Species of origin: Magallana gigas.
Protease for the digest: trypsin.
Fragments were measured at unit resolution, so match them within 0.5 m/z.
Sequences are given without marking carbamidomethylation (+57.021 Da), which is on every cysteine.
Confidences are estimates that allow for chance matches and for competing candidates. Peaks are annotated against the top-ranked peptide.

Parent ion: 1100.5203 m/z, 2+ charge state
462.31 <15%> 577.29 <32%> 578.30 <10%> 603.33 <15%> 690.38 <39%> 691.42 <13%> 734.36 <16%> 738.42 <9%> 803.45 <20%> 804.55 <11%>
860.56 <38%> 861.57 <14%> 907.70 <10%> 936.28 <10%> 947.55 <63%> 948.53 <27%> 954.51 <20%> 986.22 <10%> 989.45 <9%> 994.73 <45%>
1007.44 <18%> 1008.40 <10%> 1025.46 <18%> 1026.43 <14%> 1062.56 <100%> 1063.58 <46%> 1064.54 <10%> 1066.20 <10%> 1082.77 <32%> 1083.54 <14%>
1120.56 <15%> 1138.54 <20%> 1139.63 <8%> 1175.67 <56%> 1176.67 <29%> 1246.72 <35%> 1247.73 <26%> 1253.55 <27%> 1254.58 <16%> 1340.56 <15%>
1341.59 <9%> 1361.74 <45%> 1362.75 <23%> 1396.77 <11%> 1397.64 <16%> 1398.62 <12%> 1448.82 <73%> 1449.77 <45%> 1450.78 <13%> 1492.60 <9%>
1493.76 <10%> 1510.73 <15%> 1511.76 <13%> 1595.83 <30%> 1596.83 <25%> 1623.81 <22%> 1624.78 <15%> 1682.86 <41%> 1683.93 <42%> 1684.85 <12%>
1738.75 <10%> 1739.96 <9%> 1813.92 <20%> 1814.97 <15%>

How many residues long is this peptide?
21 residues in total.

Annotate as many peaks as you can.
462.31: y4, 577.29: y5, 690.38: y6, 803.45: y7, 860.56: y8, 947.55: y9, 1062.56: y10, 1175.67: y11, 1246.72: y12, 1361.74: y13, 1448.82: y14, 1595.83: y15, 1682.86: y16, 1813.92: y17, 907.70: y17++, 954.51: b9, 1025.46: b10, 1138.54: b11, 1253.55: b12, 1340.56: b13, 1397.64: b14, 1510.73: b15, 1623.81: b16, 1738.75: b17, 734.36: b7-H2O, 1007.44: b10-H2O, 1120.56: b11-H2O, 578.30: y5 isotope, 691.42: y6 isotope, 804.55: y7 isotope, 861.57: y8 isotope, 948.53: y9 isotope, 1008.40: b10-H2O isotope, 1026.43: b10 isotope, 1063.58: y10 isotope, 1139.63: b11 isotope, 1176.67: y11 isotope, 1247.73: y12 isotope, 1254.58: b12 isotope, 1341.59: b13 isotope, 1362.75: y13 isotope, 1398.62: b14 isotope, 1449.77: y14 isotope, 1511.76: b15 isotope, 1596.83: y15 isotope, 1624.78: b16 isotope, 1683.93: y16 isotope, 1814.97: y17 isotope

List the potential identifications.
* TGEVMSFSDALDSGLIDDTVK (confidence 99%)

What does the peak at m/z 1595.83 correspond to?
m/z 1595.83 is y15: the last 15 residues (FSDALDSGLIDDTVK), charge 1+.